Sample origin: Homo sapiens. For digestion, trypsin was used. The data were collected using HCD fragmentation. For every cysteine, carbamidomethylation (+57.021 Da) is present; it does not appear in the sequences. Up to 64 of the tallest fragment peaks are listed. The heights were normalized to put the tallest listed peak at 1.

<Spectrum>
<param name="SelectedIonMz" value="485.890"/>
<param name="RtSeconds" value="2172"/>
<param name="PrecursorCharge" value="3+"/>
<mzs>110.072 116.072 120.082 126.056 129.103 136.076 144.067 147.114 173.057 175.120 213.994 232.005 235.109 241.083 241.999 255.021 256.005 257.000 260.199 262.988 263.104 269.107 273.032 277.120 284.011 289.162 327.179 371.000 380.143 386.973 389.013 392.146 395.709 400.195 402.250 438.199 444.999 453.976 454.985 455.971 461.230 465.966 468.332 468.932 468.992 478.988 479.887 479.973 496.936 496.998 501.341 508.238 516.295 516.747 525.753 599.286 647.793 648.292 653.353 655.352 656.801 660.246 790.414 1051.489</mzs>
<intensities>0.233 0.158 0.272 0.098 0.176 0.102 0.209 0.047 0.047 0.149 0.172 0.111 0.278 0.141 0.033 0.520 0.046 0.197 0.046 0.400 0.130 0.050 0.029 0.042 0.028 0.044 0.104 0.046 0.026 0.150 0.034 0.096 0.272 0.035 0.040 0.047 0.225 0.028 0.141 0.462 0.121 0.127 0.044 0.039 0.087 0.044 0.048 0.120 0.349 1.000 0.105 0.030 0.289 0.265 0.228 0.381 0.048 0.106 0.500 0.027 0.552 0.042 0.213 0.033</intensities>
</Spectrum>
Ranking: {"(+42.01)-TDFEMHHNINR": 0.99}
Mods: acetylation on the N-terminus
Theoretical neutral mass: 1454.6361 Da
Backbone bonds with an ion: 10 of 10
Protein match: Dedicator of cytokinesis protein 10 (DOCK10, Q96BY6)
Protein positions: 1966-1976
Taxon: Homo sapiens
Order taken from the database: none
Marked peaks: H immonium 110.072; a(1) 116.072; F immonium 120.082; b(1) 144.067; y(1) 175.120; internal-DF-CO 235.109; b(2)-H2O 241.083; internal-DF 263.104; internal-MH 269.107; internal-FE 277.120; y(2) 289.162; y(5)++ 327.179; internal-DFE 392.146; y(6)++ 395.709; y(3) 402.250; y(10)+++ 438.199; y(7)++ 461.230; p-H2O+++ 479.887; y(4) 516.295; y(8)-H2O++ 516.747; y(8)++ 525.753; y(9)++ 599.286; y(10)-H2O++ 647.793; y(10)-NH3++ 648.292; y(5) 653.353; y(10)++ 656.801; y(6) 790.414